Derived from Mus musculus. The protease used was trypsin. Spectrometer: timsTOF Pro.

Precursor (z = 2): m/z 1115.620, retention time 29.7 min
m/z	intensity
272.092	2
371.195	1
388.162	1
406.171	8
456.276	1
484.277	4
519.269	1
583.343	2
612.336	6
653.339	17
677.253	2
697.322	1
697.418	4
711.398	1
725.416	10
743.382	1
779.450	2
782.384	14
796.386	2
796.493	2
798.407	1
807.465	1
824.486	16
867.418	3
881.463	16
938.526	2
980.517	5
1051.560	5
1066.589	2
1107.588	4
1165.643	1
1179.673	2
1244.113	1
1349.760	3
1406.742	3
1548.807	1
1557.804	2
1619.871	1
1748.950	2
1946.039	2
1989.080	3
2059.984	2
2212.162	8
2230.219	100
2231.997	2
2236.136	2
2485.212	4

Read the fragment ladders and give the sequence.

For precursor m/z 1115.620 and charge 2+: neutral mass 2229.225 Da.

Here is the y series, read from the C-terminus and starting from water plus a proton (19.018):
y? 653.339: +634.321 = a gap that this step does not resolve
y? 782.384: +129.045 = E
y? 881.463: +99.079 = V
y? 980.517: +99.054 = V
y? 1051.560: +71.043 = A
y? 1406.742: +355.182 = a gap that this step does not resolve
y? 1989.080: +582.338 = a gap that this step does not resolve
The whole peptide (MH+) lies 241.15 above the last y ion, matching a gap, perhaps L/I + Q

b series, N-terminal residue first, counted from a proton (1.007):
b? 371.195: +370.188 = a gap that this step does not resolve
b? 484.277: +113.082 = L/I
b? 612.336: +128.059 = Q
b? 725.416: +113.080 = L/I
b? 824.486: +99.070 = V
b? 938.526: +114.040 = a mass that would fit N, or G + G
b? 1066.589: +128.063 = Q
b? 1179.673: +113.084 = L/I

Between the cleavages of b 371.195 and y 1989.080, by the precursor mass: 129.04 = E

Together the steps give [241.15]ELQLV[114.040]QLAVVE[634.321], with each open stretch written as its mass. I and L are not distinguished.

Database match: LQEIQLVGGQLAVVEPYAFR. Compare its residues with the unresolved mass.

The gap of 241.15 is LQ, calculated 241.143.
The gap of 114.040 is GG, calculated 114.043.
The gap of 634.321 is PYAFR, calculated 634.323.
Peptide mass: 2229.216 Da (calculated).

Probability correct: 99%
Interpreted peaks: 371.195 = b3, 484.277 = b4, 612.336 = b5, 653.339 = y5, 725.416 = b6, 782.384 = y6, 796.493 = a7, 807.465 = b7-NH3, 824.486 = b7, 881.463 = y7, 938.526 = b9, 980.517 = y8, 1051.560 = y9, 1066.589 = b10, 1179.673 = b11, 1406.742 = y13, 1989.080 = y18, 2230.219 = prec